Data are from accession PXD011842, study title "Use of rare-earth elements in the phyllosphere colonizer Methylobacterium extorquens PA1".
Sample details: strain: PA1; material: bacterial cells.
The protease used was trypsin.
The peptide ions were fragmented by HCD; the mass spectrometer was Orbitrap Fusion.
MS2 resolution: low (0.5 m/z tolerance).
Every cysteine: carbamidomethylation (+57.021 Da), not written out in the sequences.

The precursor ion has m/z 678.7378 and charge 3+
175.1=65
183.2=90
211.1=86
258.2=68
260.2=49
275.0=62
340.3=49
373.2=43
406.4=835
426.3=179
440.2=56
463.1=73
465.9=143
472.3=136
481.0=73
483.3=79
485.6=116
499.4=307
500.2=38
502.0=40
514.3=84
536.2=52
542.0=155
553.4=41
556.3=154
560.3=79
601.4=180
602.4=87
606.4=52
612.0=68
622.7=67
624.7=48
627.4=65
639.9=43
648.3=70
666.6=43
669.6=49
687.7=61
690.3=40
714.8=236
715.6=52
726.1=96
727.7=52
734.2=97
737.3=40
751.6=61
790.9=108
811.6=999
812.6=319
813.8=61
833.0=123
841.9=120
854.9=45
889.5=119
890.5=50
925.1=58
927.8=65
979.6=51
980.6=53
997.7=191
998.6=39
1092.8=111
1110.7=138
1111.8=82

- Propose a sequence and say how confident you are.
  EQLIREVEIIPLEVVVR
Probability: 99%

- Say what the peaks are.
  175.1 → y1
258.2 → b2
373.2 → y3
406.4 → y7^2
463.1 → y8^2
472.3 → y4
499.4 → b8^2
601.4 → y5
602.4 → y5 13C
714.8 → y6
715.6 → y6 13C
811.6 → y7
812.6 → y7 13C
889.5 → y15^2
979.6 → b8-H2O
997.7 → b8
998.6 → b8 13C
1110.7 → b9
1111.8 → b9 13C

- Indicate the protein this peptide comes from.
  Phosphoribosylaminoimidazole-succinocarboxamide synthase (purC, B7L1X6), residues 88 to 104.

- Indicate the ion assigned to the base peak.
  That peak, m/z 811.6, is y7: the last 7 residues (PLEVVVR), charge 1+.

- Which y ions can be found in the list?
  y1, y3, y4, y5, y6, y7, y8 and y15.

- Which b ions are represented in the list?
  b2, b8 and b9.